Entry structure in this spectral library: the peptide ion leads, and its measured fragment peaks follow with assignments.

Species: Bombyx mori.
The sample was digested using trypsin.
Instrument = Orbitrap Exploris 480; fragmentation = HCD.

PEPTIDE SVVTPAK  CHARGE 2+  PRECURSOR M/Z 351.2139
(84.0446 54)
(84.0810 214) "immonium K-NH3"
(86.0966 1000)
(87.0555 33)
(101.0711 37)
(102.0551 32)
(105.0660 57)
(110.0715 121)
(114.0917 42)
(120.0811 67)
(129.1025 184) "y1-H2O"
(130.0865 85) "y1-NH3"
(136.0760 78)
(143.1181 49)
(147.1131 167) "y1"
(157.1339 198)
(158.0928 27)
(159.1132 555) "a2"
(163.9466 56)
(169.0969 32) "b2-H2O"
(173.1287 35)
(175.1193 197)
(176.9304 30)
(183.1131 72)
(185.1286 39)
(187.1081 116) "b2"
(191.0198 45)
(201.1239 147) "y2-NH3"
(203.0932 29)
(217.9577 27)
(218.1506 34) "y2"
(220.9383 34)
(229.1184 113)
(231.0882 64)
(244.9358 59)
(245.9340 72)
(256.9926 29)
(257.9886 29)
(261.9608 34)
(262.9460 83)
(263.9453 120)
(281.9560 157)
(286.1505 77)
(286.9489 41)
(287.9457 40)
(303.1783 243)
(308.9511 33)
(309.9506 116)
(315.2036 311) "y3"
(322.9694 96)
(323.9669 112)
(340.9807 37)
(402.2460 67)
(403.2350 30)
(409.1821 29)
(416.2521 72) "y4"
(418.2014 29)
(473.2845 356)
(486.3044 86)
(497.3083 32) "y5-H2O"
(515.3201 111) "y5"
(517.2722 103)
(570.3030 37)
(588.3112 448)
Confidence: 98%

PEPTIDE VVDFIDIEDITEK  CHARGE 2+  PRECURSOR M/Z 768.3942
(159.0922 52)
(171.1497 1000) "a2"
(175.1196 71)
(183.1497 36)
(185.1651 34)
(187.1447 34) "internal IT-CO"
(197.1295 34) "internal IT-H2O"
(199.1448 396) "b2"
(199.1800 102)
(201.1240 87) "internal ID-CO"
(211.1452 48)
(215.1042 49) "internal VD"
(215.1395 42) "internal IT"
(227.1762 39)
(229.1189 99) "internal ID"
(233.1656 74) "internal FI-CO"
(235.1084 206) "internal DF-CO"
(243.1355 37) "internal IE"
(258.1450 55) "y2-H2O"
(261.1602 39) "internal FI"
(263.1035 179) "internal DF"
(276.1560 57) "y2"
(287.1415 35)
(290.1170 38)
(314.1721 599) "b3"
(325.1514 28)
(330.1715 28)
(358.1622 90) "internal DIE"
(362.1719 101) "internal VDF"
(376.1882 129) "internal DFI"
(377.2040 260) "y3"
(398.1670 47)
(433.2465 143) "a4"
(441.1986 48)
(450.2362 35)
(459.2108 32) "internal EDIT"
(461.2387 82) "b4"
(473.1895 148) "internal DIED"
(475.2575 48) "internal VDFI"
(490.2893 163) "y4"
(491.2141 125) "internal DFID"
(511.2526 39)
(558.2803 33)
(586.2755 99)
(604.2990 47)
(605.3149 158) "y5"
(687.3236 45)
(716.3500 33) "y6-H2O"
(731.4089 29)
(733.3415 50)
(734.3586 208) "y6"
(757.3992 82)
(847.4437 203) "y7"
(848.3723 70)
(944.4583 33) "y8-H2O"
(962.4709 583) "y8"
(967.4579 28)
(968.4596 35)
(1019.4971 55)
(1075.5549 307) "y9"
(1222.6229 148) "y10"
(1337.6517 409) "y11"
(1436.7246 32) "y12"
(1437.7319 47) "y12 13C"
Confidence: 99%

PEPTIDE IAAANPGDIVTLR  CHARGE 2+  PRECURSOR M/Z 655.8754
(136.0761 95)
(141.0667 18)
(141.1029 28)
(143.0820 91) "internal AA"
(147.1132 51)
(155.1185 33)
(157.1340 176) "a2"
(158.0930 21) "y1-NH3"
(159.0927 18)
(169.0973 24)
(175.1195 114) "y1"
(183.1135 86) "internal VT-H2O"
(183.1481 22)
(185.1290 356) "b2"
(186.0889 44) "internal AN"
(199.1808 31)
(200.1400 105)
(201.1237 32) "internal VT"
(211.1448 49)
(212.1036 25) "internal NP"
(214.1191 52) "internal AAA"
(228.1349 50)
(233.1657 19)
(237.1238 77)
(254.1509 20)
(256.1664 271) "b3"
(257.1252 72) "internal AAN"
(260.1972 25)
(270.1092 37) "internal PGD"
(283.1413 23) "internal ANP"
(288.2038 22) "y2"
(299.1714 28)
(299.2095 39) "a4"
(325.1882 44)
(327.2047 48) "b4"
(328.1624 55) "internal AAAN"
(353.1831 34)
(355.1985 23)
(370.2102 35)
(383.1949 25) "internal PGDI"
(389.2522 50) "y3"
(396.2249 58)
(413.2509 19) "a5"
(424.2185 34) "b5-NH3"
(435.7571 156) "y8(2+)"
(441.2492 25) "b5"
(475.7527 45)
(482.2623 23) "internal PGDIV"
(488.3204 64) "y4"
(601.4048 186) "y5"
(607.3111 32)
(716.4338 50) "y6"
(773.4547 127) "y7"
(852.5046 17) "y8-H2O"
(853.4827 32) "y8-NH3"
(870.5074 1000) "y8"
(967.5241 37) "y9-NH3"
(984.5504 279) "y9"
(995.5142 21)
(1051.5239 28)
(1055.5887 168) "y10"
(1066.5571 28)
(1126.6252 148) "y11"
(1197.6594 53) "y12"
Confidence: 99%

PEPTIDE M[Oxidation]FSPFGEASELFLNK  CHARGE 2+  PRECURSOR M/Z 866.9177
(157.0976 55) "internal SP-CO"
(158.0967 34)
(159.0917 26)
(175.0879 26)
(175.1191 31)
(185.0924 55) "internal SP"
(203.1186 141)
(217.1341 122) "internal PF-CO"
(226.1196 39)
(231.1134 347) "b2-CH4SO"
(233.1656 25)
(244.1318 49) "y2-NH3"
(245.1292 72) "internal PF"
(261.1569 209) "y2"
(267.1168 399) "a2"
(290.1140 76)
(295.1119 1000) "b2"
(300.1343 47)
(302.1515 31) "internal PFG"
(314.1515 35)
(318.1455 219) "b3-CH4SO"
(334.1279 23)
(342.1458 32)
(364.1347 59) "b3-H2O"
(374.2406 131) "y3"
(382.1443 424) "b3"
(431.1925 86) "internal PFGE"
(502.2303 67) "internal PFGEA"
(518.2232 27)
(521.3099 167) "y4"
(548.2779 24)
(571.2499 24)
(589.2623 43) "internal PFGEAS"
(634.3937 109) "y5"
(676.3523 115) "y12(2+)"
(700.2887 34)
(710.8586 39) "y13-H2O(2+)"
(718.3027 67)
(719.8647 31) "y13(2+)"
(734.3391 37)
(763.4415 52) "y6"
(803.3931 35)
(813.3725 35)
(831.3920 108)
(832.3842 33)
(847.4263 32)
(850.4698 117) "y7"
(918.4172 30)
(921.5069 149) "y8"
(950.4695 26)
(960.4437 29)
(976.4523 23)
(978.4595 88)
(1050.5464 53) "y9"
(1065.4929 30)
(1090.5502 27) "y10-NH3"
(1091.5348 52)
(1107.5726 268) "y10"
(1205.5989 30)
(1210.5648 28)
(1254.6439 129) "y11"
(1334.6702 47) "y12-NH3"
(1351.6940 530) "y12"
(1438.7271 153) "y13"
Confidence: 99%